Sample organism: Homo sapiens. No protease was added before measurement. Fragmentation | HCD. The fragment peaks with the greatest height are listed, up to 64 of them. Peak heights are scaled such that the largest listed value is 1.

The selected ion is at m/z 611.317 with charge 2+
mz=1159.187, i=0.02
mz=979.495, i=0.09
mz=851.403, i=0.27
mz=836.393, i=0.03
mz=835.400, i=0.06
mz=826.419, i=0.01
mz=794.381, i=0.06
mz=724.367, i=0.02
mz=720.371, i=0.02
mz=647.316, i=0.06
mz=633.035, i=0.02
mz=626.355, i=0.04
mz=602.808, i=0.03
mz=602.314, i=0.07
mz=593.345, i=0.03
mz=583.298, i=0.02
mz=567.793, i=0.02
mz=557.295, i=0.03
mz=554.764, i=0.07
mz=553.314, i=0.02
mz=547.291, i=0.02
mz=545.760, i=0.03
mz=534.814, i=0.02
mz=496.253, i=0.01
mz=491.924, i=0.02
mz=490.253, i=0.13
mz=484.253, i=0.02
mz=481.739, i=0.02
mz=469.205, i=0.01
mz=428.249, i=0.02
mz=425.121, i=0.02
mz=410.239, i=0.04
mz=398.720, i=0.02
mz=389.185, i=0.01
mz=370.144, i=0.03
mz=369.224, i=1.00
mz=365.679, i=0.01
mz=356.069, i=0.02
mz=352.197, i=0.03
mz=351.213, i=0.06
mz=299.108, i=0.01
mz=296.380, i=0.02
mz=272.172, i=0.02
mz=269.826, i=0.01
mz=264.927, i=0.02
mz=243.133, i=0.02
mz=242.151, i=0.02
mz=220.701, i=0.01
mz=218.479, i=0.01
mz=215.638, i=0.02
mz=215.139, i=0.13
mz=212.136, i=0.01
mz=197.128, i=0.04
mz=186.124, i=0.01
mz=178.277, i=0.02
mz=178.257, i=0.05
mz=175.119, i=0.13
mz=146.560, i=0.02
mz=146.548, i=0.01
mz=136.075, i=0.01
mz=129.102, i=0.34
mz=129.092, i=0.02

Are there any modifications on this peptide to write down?
The answer is no.

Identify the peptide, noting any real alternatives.
EIKGFYDPPR (confidence 0.99)

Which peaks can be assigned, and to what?
369.224,y3
851.403,y7
490.253,y8(2+)
215.139,a2
175.119,y1
979.495,y8
602.314,p-H2O(2+)
794.381,y6
835.400,b7-H2O
351.213,y3-H2O
647.316,y5
410.239,b4-H2O
602.808,p-NH3(2+)
352.197,y3-NH3
836.393,b7-NH3
428.249,b4
243.133,b2
272.172,y2
481.739,y8-NH3(2+)
720.371,b6-H2O
484.253,y4
496.253,KGFY internal
389.185,y6-NH3(2+)
136.075,imm Y
186.124,KG internal

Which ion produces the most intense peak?
m/z 369.224: y3, the last 3 residues (PPR), charge 1+.

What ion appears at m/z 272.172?
m/z 272.172 is assigned as y2, that is, the last 2 residues (PR), charge 1+.

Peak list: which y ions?
y1, y2, y3, y4, y5, y6, y7 and y8.